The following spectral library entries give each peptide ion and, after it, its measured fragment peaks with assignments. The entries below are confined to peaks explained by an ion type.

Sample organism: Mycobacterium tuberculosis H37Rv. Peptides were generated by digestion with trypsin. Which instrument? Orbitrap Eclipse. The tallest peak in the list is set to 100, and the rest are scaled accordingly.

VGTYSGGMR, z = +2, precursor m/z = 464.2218
129.10/47 (a2); 136.08/32 (imm(Y)); 175.12/31 (y1); 405.68/26 (y8-H2O²⁺); 420.20/30 (y4);
507.24/100 (y5); 670.30/63 (y6); 771.35/24 (y7); 810.36/23 (y8-H2O); 828.37/84 (y8)
Conf.: almost certain

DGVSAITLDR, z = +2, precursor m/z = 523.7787
175.12/51 (y1); 504.28/35 (y4); 617.36/31 (y5); 688.40/26 (y6); 775.43/100 (y7)
Conf.: almost certain

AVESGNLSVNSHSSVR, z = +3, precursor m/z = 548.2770
143.12/99 (a2); 171.11/28 (b2); 172.07/9 (internal GN); 175.12/14 (y1); 201.12/7 (internal LS);
259.10/13 (internal SGN); 300.16/6 (b3); 361.22/8 (y3); 388.15/6 (internal ESGN); 393.70/9 (y7²⁺);
443.23/12 (y8²⁺); 448.25/22 (y4); 478.24/6 (y9-NH3²⁺); 486.75/27 (y9²⁺); 543.29/12 (y10²⁺);
585.31/17 (y5); 600.31/8 (y11²⁺); 620.31/7 (y12-NH3²⁺); 628.82/7 (y12²⁺); 672.34/45 (y6);
727.86/15 (y14-H2O²⁺); 728.35/18 (y14-NH3²⁺); 736.86/17 (y14²⁺); 769.37/6 (y7-NH3); 786.39/68 (y7);
885.46/42 (y8); 954.47/7 (y9-H2O); 955.47/9 (y9-NH3); 972.49/100 (y9); 1085.57/18 (y10)
Conf.: almost certain

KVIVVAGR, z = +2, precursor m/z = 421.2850
158.09/11 (y1-NH3); 175.12/49 (y1); 286.15/8 (y3-NH3); 402.25/22 (y4); 501.32/42 (y5);
614.40/100 (y6); 713.47/44 (y7)
Conf.: highly likely

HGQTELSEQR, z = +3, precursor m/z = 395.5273
110.07/61 (imm(H)); 175.12/87 (y1); 195.09/47 (b2); 203.60/23 (b4-H2O²⁺); 303.18/65 (y2);
305.14/33 (b3-H2O); 406.19/46 (b4-H2O); 519.25/100 (y4); 553.24/29 (b5); 632.34/71 (y5)
Conf.: almost certain